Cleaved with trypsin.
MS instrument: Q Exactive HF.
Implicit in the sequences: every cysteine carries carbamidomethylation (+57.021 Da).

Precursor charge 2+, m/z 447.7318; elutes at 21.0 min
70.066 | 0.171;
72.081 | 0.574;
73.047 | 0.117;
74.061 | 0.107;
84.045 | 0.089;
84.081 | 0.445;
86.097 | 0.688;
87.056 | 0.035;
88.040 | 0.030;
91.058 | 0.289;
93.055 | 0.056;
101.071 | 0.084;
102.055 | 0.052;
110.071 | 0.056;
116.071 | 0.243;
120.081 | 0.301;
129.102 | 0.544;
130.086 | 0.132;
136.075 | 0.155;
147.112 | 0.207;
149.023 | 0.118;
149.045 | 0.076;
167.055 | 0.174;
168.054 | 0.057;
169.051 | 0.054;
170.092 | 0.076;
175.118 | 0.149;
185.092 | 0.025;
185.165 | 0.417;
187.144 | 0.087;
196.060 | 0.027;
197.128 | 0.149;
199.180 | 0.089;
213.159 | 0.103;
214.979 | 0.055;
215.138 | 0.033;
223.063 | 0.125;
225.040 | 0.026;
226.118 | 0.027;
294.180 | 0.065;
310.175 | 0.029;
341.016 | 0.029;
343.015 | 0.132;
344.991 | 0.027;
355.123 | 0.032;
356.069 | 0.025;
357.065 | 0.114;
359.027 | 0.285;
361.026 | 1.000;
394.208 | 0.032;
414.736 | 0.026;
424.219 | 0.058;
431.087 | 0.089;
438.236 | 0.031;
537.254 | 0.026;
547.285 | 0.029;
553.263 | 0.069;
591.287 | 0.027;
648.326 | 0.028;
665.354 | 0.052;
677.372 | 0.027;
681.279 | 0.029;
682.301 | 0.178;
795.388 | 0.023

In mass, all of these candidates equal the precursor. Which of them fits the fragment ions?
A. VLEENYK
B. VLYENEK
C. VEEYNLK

A, i.e. VLEENYK. b and y ion matches: 7 for A, 4 for B and 2 for C.

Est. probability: 99%
Fragment annotation: y1 = 147.112 | y2 = 310.175 | y3 = 424.219 | y4 = 553.263 | y5 = 682.301 | y6 = 795.388 | b2 = 213.159 | y1-H2O = 129.102 | y1-NH3 = 130.086 | a2 = 185.165 | immonium V = 72.081 | immonium E-H2O = 84.045 | immonium K-NH3 = 84.081 | immonium L/I = 86.097 | immonium N = 87.056 | immonium E = 102.055 | immonium Y = 136.075